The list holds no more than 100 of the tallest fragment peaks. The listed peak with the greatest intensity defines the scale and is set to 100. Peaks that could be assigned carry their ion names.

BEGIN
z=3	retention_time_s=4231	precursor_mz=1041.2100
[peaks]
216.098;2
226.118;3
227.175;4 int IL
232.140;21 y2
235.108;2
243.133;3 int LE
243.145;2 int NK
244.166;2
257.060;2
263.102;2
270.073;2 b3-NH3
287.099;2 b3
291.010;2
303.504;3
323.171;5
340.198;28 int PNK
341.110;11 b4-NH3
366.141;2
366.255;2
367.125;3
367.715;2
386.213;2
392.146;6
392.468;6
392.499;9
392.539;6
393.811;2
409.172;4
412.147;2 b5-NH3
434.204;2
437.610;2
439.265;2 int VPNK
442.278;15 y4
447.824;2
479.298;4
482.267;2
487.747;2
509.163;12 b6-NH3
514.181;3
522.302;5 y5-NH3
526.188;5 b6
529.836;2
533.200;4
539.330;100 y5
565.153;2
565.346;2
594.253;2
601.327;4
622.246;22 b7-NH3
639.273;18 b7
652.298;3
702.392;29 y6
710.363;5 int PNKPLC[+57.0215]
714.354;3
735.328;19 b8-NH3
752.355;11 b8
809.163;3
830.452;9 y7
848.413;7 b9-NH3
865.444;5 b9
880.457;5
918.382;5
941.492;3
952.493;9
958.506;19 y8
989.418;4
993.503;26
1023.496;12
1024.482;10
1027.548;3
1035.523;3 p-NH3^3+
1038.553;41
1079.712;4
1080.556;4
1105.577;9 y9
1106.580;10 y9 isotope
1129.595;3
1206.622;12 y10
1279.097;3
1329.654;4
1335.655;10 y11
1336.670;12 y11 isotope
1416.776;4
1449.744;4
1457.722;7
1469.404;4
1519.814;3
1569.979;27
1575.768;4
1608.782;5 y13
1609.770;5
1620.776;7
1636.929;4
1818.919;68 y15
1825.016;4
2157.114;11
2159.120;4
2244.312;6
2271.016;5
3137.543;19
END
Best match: NGDAAN[-17.0265]ILLVPNKPLC[+57.0215]LETFQQYPPLGR
Probability correct: 45%
Other candidates: N[-17.0265]GDAANILLVPNKPLC[+57.0215]LETFQQYPPLGR 25%
The peaks do not settle the modification site.

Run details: The sample is from Schistosoma mansoni. Sample conditions: material: esophageal fragment; time: adult, 45 days after mouse infection. Protease for the digest: trypsin.